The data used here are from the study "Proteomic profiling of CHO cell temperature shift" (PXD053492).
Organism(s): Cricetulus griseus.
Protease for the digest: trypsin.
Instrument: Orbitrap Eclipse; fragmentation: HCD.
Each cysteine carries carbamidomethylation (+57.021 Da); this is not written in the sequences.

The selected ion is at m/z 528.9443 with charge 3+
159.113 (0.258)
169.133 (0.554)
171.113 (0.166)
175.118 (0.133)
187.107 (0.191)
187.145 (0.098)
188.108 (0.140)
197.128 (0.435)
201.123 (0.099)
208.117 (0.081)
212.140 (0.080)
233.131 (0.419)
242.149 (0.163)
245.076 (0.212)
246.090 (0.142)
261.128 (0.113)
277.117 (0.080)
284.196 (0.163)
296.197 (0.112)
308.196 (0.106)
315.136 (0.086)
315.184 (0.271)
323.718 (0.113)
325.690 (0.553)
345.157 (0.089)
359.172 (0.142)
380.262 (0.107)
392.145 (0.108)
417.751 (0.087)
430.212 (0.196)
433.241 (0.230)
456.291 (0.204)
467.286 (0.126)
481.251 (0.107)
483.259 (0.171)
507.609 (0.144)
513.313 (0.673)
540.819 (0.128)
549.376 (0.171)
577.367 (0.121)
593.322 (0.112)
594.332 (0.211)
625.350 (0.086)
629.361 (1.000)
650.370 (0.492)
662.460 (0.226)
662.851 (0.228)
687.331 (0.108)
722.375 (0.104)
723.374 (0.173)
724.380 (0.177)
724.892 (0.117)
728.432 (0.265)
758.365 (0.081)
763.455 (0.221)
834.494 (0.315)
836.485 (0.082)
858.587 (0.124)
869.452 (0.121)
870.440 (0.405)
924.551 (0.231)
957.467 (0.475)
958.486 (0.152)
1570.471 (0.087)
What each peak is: [(175.12, "y1"), (456.29, "y4"), (513.31, "y5"), (650.37, "y6"), (325.69, "y6++"), (763.46, "y7"), (834.49, "y8"), (417.75, "y8++"), (467.29, "y9++"), (540.82, "y10++"), (662.85, "y12++"), (261.13, "b2"), (197.13, "b2-CH4SO"), (687.33, "b6-CH4SO"), (233.13, "a2"), (507.61, "precursor-CH4SO+++"), (284.20, "VAL internal"), (392.15, "DEF internal")]
Match: M[Oxidation]LDEFVALHGPALR
ID confidence: very high
PTMs: oxidation on M1
Formula: C71H113N19O20S
Theoretical neutral mass: 1583.8130 Da
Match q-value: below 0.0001
Protein: Tubulin tyrosine ligase-like family, member 12 (Ttll12, G3HXU0)
Residues: 37-50
Taxon: Cricetulus griseus
Neutral mass: 1583.811 Da
Residues whose order the peaks leave open: M1-L2, D3-E4, P11-L13